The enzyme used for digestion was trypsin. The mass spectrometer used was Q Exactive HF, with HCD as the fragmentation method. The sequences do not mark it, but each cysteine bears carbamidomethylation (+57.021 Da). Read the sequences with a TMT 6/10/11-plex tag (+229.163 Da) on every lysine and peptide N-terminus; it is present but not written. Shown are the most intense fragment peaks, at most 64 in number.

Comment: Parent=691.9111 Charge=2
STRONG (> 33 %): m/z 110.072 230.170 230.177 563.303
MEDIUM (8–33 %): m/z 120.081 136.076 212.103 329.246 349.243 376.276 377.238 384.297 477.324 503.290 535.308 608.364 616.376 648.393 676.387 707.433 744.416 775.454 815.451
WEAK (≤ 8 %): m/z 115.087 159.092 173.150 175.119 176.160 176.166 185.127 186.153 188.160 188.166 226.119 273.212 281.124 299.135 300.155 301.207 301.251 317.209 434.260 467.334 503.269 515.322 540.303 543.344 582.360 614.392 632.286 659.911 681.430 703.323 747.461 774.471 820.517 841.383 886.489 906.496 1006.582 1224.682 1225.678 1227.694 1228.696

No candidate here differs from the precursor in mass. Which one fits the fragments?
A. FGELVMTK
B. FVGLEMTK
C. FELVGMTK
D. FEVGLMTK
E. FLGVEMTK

A
Matching b and y ions: 12 for A, 7 for B, 7 for C, 7 for D and 7 for E.

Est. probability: 0.99
Fragment annotation: [(120.081, "imm(F)"), (230.170, "tag ion"), (300.155, "internal-GEL"), (349.243, "a1"), (376.276, "y1"), (377.238, "b1"), (434.260, "b2"), (477.324, "y2"), (535.308, "a3"), (563.303, "b3"), (608.364, "y3"), (648.393, "a4"), (676.387, "b4"), (707.433, "y4"), (747.461, "a5"), (775.454, "b5"), (820.517, "y5"), (906.496, "b6"), (1006.582, "y7")]